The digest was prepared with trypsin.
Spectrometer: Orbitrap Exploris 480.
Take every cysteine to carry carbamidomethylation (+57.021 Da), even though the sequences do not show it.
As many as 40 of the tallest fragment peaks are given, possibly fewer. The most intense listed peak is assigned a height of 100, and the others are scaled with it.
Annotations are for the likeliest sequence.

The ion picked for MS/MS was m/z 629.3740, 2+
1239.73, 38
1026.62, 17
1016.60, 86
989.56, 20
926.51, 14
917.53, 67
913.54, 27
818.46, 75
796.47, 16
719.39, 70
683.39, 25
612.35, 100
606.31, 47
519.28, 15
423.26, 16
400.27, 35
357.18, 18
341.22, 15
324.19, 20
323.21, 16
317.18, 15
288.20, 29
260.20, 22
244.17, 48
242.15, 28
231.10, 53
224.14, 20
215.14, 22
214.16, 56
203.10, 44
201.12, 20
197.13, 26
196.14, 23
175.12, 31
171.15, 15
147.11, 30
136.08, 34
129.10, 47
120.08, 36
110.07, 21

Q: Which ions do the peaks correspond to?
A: 129.10 -> y1-H2O | 147.11 -> y1 | 201.12 -> internal LS | 214.16 -> a2 | 224.14 -> b2-H2O | 242.15 -> b2 | 260.20 -> y2 | 323.21 -> b3-H2O | 324.19 -> b3-NH3 | 341.22 -> b3 | 423.26 -> b4-NH3 | 519.28 -> y5 | 606.31 -> y6 | 719.39 -> y7 | 818.46 -> y8 | 917.53 -> y9 | 1016.60 -> y10

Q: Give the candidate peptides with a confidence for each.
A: QIVVVLSGSDIK
Estimated confidence: firm, 99%
Other possibilities: none